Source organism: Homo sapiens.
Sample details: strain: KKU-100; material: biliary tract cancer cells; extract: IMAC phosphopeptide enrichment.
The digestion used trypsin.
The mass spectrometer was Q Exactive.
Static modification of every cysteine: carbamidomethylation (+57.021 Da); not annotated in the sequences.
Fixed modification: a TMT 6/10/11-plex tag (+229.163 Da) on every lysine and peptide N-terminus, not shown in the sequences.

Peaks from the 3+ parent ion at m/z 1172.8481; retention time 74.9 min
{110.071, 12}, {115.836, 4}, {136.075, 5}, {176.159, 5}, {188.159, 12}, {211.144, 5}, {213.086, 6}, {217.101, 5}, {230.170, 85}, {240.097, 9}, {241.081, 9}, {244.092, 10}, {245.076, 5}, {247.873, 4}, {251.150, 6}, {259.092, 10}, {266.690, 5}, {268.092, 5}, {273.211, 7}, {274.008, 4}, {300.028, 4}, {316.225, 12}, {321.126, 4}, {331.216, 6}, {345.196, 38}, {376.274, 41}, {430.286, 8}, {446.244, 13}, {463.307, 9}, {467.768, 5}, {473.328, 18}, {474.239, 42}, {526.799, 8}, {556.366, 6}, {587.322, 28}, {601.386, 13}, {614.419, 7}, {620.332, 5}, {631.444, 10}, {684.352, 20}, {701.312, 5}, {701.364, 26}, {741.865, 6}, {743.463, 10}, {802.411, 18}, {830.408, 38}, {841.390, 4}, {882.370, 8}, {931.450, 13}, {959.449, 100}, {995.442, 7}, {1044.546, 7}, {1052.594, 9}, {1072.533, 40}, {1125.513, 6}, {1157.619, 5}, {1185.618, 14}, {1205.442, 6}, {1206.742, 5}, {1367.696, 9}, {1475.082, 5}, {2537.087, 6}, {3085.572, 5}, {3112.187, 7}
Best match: DELNEELIQEES[+79.9663]S[+79.9663]EDEGEYEEVRK
ID confidence: very high, 99%
Modified residues: phosphorylation on S12 and phosphorylation on S13
Chemical formula: C135[13C]8H226N32[15N]2O64P2
Error: +1.9 ppm
Intensity explained: 73%
Backbone bonds with an ion: 14 of 23
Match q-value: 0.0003
Organism: Homo sapiens
Order not fixed by the main ion series: Q9-E14, E16-E18, Y19-E21
Peak identities: 376.27 [y1] | 266.69 [y2 2+] | 631.44 [y3] | 316.23 [y3 2+] | 1052.59 [y6] | 526.80 [y6 2+] | 1367.70 [y9] | 684.35 [y9 2+] | 741.87 [y10 2+] | 345.20 [b1] | 474.24 [b2] | 587.32 [b3] | 701.36 [b4] | 830.41 [b5] | 959.45 [b6] | 1072.53 [b7] | 1185.62 [b8] | 614.42 [y3-NH3] | 743.46 [y4-NH3] | 446.24 [a2] | 802.41 [a5] | 931.45 [a6] | 1157.62 [a8] | 241.08 [int. EE-H2O] | 244.09 [int. NE] | 245.08 [int. ED] | 259.09 [int. EE] | 136.08 [imm Y] | 230.17 [tag ion]